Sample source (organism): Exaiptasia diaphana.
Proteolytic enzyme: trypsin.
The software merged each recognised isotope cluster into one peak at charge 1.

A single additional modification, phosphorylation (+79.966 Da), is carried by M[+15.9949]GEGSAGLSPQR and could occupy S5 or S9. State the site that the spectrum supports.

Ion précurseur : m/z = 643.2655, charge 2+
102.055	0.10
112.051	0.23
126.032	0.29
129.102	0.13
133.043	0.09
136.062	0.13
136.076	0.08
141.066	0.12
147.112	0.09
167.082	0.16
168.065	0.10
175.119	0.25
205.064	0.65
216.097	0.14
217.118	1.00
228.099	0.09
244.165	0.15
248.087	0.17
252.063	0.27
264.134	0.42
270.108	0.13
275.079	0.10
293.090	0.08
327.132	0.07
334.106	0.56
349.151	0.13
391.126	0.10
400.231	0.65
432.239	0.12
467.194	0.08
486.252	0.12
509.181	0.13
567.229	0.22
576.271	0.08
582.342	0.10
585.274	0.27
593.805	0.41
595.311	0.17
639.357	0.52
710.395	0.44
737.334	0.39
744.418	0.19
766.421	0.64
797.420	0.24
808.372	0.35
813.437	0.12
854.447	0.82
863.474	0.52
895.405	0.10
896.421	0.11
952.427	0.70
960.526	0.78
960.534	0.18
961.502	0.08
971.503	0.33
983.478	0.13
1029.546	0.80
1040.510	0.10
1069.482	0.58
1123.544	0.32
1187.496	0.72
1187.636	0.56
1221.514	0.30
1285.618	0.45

The site is S9: M[+15.9949]GEGSAGLS[+79.9663]PQR. It is S9, and not S5, that fits y4 at 567.229, y6 at 737.334 and y7 at 808.372.

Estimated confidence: secure, 99%
Fragment assignments:
102.055,imm E
141.066,b2-CH4SO
175.119,y1
205.064,b2
216.097,int. GSA
270.108,b3-CH4SO
327.132,b4-CH4SO
334.106,b3
391.126,b4
400.231,y3
567.229,y4
582.342,y5-H3PO4
639.357,y6-H3PO4
710.395,y7-H3PO4
737.334,y6
797.420,y8-H3PO4
808.372,y7
854.447,y9-H3PO4
895.405,y8
952.427,y9
1040.510,y11-H3PO4